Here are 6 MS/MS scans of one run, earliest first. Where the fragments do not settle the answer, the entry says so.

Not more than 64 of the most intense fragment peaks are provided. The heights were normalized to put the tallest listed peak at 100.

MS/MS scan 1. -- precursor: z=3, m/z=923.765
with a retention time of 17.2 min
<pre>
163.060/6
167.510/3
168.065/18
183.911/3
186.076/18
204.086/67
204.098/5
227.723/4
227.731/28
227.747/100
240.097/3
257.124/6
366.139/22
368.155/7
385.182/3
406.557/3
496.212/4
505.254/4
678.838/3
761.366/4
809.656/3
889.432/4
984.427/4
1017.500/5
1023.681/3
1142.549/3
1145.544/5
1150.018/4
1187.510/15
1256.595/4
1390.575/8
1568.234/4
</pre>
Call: SQQQQQQQQQQQQQQQQQQMAR
Confidence in the match: 0.60
Other candidates: none
Peak labels: 1017.500 -> y8, 1145.544 -> y9, 761.366 -> y6, 1256.595 -> y10-NH3, 889.432 -> y7, 505.254 -> y4

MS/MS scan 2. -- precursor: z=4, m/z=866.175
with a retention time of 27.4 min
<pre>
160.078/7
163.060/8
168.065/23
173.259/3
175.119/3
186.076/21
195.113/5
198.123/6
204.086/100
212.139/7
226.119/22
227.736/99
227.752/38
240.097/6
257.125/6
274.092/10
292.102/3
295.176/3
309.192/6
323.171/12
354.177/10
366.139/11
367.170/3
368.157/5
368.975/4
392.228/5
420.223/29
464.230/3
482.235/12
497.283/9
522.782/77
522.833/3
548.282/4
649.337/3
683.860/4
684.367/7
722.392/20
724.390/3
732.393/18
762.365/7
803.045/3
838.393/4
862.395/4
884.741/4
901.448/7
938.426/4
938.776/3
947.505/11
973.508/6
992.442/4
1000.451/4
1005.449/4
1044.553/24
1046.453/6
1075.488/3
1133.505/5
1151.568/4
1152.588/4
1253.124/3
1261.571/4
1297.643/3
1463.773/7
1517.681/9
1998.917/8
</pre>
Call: MTPSGFQQQQQQQPQQQPPPQPPQPQPQPR
Confidence in the match: 0.90
Other candidates: none
Peak labels: 522.782 -> y9 2+, 420.223 -> QPPP internal, 1044.553 -> y9, 722.392 -> y6, 732.393 -> y13 2+, 482.235 -> QQQP internal, 323.171 -> QPP internal, 947.505 -> y8, 354.177 -> QQP internal, 1517.681 -> b13, 497.283 -> y4, 1998.917 -> b17, 1463.773 -> y13, 684.367 -> y12 2+ 13C, 1133.505 -> b10, 683.860 -> y12 2+, 548.282 -> PQPPQ internal, 1005.449 -> b9, 1261.571 -> b11, 175.119 -> y1

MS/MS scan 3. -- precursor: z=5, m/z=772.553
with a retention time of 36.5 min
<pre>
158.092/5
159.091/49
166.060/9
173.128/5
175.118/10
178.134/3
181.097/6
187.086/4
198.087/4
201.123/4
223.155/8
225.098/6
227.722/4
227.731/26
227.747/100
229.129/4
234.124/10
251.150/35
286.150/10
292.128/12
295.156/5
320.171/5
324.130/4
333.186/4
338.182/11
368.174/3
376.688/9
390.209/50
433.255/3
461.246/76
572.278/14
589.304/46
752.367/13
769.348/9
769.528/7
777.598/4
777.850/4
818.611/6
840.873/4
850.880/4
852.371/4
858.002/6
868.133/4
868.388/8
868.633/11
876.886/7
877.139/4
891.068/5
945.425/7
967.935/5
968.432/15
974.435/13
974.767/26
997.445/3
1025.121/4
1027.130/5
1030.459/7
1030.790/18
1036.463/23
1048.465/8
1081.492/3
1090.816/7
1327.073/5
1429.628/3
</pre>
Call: LHSLGPEDEGIYHC(+57.02)APSAWVQHADYSWYQAGSAR
Confidence in the match: 0.90
Other candidates: none
Peak labels: 461.246 -> y5, 390.209 -> y4, 159.091 -> imm(W), 589.304 -> y6, 251.150 -> b2, 974.767 -> b26 3+ 13C, 1036.463 -> b27 3+, 572.278 -> y6-NH3, 974.435 -> b26 3+, 752.367 -> y7, 292.128 -> YQ internal, 338.182 -> b3, 286.150 -> y6-H2O 2+, 175.118 -> y1, 376.688 -> y7 2+, 223.155 -> a2, 1090.816 -> b28 3+, 945.425 -> b25 3+, 225.098 -> HS internal, 295.156 -> y6 2+, 158.092 -> y1-NH3, 320.171 -> b3-H2O, 173.128 -> SL-CO internal, 967.935 -> b18 2+, 891.068 -> b24 3+, 333.186 -> y3, 229.129 -> y2-NH3, 324.130 -> HAD internal, 201.123 -> SL internal, 368.174 -> y7-NH3 2+, 1081.492 -> y19-H2O 2+, 433.255 -> b4-H2O

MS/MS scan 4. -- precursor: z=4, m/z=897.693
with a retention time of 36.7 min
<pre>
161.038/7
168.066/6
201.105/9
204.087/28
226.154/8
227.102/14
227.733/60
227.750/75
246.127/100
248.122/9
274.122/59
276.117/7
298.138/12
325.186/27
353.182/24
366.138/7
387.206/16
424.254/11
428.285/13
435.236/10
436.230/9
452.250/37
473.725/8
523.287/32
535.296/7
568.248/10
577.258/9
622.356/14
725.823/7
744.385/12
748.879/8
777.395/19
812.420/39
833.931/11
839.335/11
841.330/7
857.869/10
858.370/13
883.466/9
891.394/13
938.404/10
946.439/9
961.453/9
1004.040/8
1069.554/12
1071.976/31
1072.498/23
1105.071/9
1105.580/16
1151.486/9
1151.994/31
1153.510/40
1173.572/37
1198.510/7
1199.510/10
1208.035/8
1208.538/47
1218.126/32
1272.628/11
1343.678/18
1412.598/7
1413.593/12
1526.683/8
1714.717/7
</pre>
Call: AQVHVSEEGSEPEAMLQVLGPKPDLPQGTEDTAK
Confidence in the match: 0.90
Other candidates: none
Peak labels: 1153.510 -> b11, 812.420 -> y23 3+, 1218.126 -> y23 2+, 777.395 -> y15 2+, 1105.580 -> y21 2+ 13C, 1069.554 -> y20 2+, 298.138 -> PEA internal, 833.931 -> y16 2+, 568.248 -> b11-H2O 2+, 946.439 -> y9, 577.258 -> b11 2+, 883.466 -> y17 2+, 1105.071 -> y21 2+, 961.453 -> b18 2+, 436.230 -> b4, 1004.040 -> y19 2+, 473.725 -> y9 2+, 748.879 -> y14 2+, 725.823 -> b14 2+, 535.296 -> b5
Likely also present: C(+57.02)ILC(+57.02)GEQLGMLGSAC(+57.02)VVC(+57.02)EDC(+57.02)KK, charge 3, m/z 896.40; its peaks: 274.122 -> b2, 387.206 -> b3, 435.236 -> y3, 839.335 -> y6, 938.404 -> y7, 1412.598 -> y12

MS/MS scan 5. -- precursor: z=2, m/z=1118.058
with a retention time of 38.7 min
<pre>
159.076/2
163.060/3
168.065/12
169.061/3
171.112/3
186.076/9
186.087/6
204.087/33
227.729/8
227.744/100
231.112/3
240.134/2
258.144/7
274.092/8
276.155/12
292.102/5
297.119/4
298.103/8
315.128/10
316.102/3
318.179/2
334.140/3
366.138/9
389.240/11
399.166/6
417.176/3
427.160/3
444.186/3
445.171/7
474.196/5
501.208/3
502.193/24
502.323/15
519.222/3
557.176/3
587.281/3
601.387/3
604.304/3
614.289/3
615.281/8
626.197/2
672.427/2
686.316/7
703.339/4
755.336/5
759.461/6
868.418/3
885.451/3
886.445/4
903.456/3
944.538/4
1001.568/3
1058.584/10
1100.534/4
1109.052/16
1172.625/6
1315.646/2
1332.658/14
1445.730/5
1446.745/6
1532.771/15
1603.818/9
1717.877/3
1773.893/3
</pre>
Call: QGEFGLASIC(+57.02)NGGGGASAVLIEK
Confidence in the match: 0.99
Other candidates: none
Peak labels: 502.193 -> b5-NH3, 1109.052 -> parent-H2O 2+, 1532.771 -> y16, 502.323 -> y4, 1332.658 -> y14, 276.155 -> y2, 389.240 -> y3, 315.128 -> b3, 1058.584 -> y12, 1603.818 -> y17, 298.103 -> b3-NH3, 615.281 -> b6-NH3, 258.144 -> y2-H2O, 445.171 -> b4-NH3, 686.316 -> b7-NH3, 1446.745 -> y15 13C, 186.087 -> b2, 759.461 -> y7, 1172.625 -> y13, 1445.730 -> y15, 297.119 -> b3-H2O, 703.339 -> b7, 944.538 -> y10, 601.387 -> y5, 171.112 -> GL internal, 885.451 -> b9-H2O, 519.222 -> b5, 501.208 -> b5-H2O, 903.456 -> b9, 334.140 -> GEF internal, 1001.568 -> y11, 614.289 -> b6-H2O, 169.061 -> b2-NH3, 444.186 -> b4-H2O, 318.179 -> FGL internal, 672.427 -> y6, 159.076 -> AS internal

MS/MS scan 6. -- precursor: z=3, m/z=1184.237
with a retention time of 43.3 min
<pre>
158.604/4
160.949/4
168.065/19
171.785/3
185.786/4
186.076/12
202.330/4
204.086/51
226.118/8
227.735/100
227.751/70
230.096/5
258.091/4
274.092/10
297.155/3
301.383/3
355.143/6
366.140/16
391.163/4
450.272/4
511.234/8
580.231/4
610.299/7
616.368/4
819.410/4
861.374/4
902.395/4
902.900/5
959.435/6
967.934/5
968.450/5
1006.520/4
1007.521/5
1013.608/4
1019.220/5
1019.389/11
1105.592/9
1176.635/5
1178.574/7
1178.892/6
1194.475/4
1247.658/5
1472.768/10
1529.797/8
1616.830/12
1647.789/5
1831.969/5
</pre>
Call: C(+57.02)PPGVVPAC(+57.02)HNSEDTVTISGPQAAVNEFVEQLK
Confidence in the match: 0.90
Other candidates: none
Peak labels: 1616.830 -> y15, 1472.768 -> y13, 1105.592 -> y9, 511.234 -> b5, 1529.797 -> y14, 610.299 -> b6, 1178.574 -> parent-NH3 3+, 959.435 -> b18-NH3 2+, 355.143 -> b3, 902.900 -> b17-NH3 2+, 230.096 -> a2, 967.934 -> b18 2+, 1247.658 -> y11, 1007.521 -> y19-NH3 2+, 1176.635 -> y10, 580.231 -> PAC(+57.02)HN internal, 450.272 -> PPGVV internal, 1006.520 -> y8, 616.368 -> y5, 391.163 -> NEF internal, 902.395 -> b17-H2O 2+, 258.091 -> b2, 297.155 -> PQA internal

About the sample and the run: Peptides were generated by digestion with trypsin. Fragmented using HCD.